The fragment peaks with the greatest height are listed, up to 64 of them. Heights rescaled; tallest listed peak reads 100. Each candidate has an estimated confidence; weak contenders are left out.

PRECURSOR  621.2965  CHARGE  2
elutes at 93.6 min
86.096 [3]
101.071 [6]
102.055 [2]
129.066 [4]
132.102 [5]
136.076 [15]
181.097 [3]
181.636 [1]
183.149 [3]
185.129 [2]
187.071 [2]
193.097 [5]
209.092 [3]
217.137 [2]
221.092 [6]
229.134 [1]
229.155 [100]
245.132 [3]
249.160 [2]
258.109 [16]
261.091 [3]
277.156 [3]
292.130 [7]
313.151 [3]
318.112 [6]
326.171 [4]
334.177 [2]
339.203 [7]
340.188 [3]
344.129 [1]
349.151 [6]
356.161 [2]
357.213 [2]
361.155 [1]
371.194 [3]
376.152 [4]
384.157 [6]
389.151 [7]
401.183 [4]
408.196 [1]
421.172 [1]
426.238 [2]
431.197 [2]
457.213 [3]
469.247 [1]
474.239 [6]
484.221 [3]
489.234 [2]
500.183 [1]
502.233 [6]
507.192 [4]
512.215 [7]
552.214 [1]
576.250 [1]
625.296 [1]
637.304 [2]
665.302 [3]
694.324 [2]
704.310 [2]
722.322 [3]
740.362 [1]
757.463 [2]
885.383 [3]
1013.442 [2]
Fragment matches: 132.10 [y1 +L]; 229.16 [y2 +P]; 357.21 [y3 +Q]; 740.36 [y6 +YGY]; 129.07 [b2 +AG]; 258.11 [b3 +E]; 389.15 [b4 +M]; 502.23 [b5 +L]; 665.30 [b6 +Y]; 722.32 [b7 +G]; 885.38 [b8 +Y]; 1013.44 [b9 +Q]; 339.20 [y3-H2O]; 340.19 [y3-NH3]; 484.22 [b5-H2O]; 704.31 [b7-H2O]; 101.07 [a2]; 361.16 [a4]; 474.24 [a5]; 637.30 [a6]; 694.32 [a7]; 187.07 [internal GE]; 193.10 [internal YG-CO]; 217.14 [internal ML-CO]; 221.09 [internal YG]; 245.13 [internal ML]; 249.16 [internal LY-CO]; 261.09 [internal EM]; 277.16 [internal LY]; 292.13 [internal YQ]; 318.11 [internal GEM]; 334.18 [internal LYG]; 349.15 [internal GYQ]; 384.16 [internal YGY]; 408.20 [internal MLY]; 431.20 [internal GEML]; 512.22 [internal YGYQ]; 86.10 [Imm-L/I]; 102.06 [Imm-E]; 136.08 [Imm-Y]
Candidate peptides: {"AGEMLYGYQPL": 0.99}
Formula: C57H84N12O17S
Precursor error: -1.1 ppm
Share of listed intensity explained: 83%
Backbone bonds with an ion: 9 of 10
Neutral mass: 1240.578 Da
Peptide ends: one end was not made by the enzyme

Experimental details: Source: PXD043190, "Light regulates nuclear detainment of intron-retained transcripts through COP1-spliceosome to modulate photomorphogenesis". Organism(s): Arabidopsis thaliana. Sample details: genotype: DCS3 overexpression (HA tag); treatment: immunoprecipitation bait DCS3 (HA tag). Digestion enzyme: trypsin. Acquired on Orbitrap Fusion with HCD.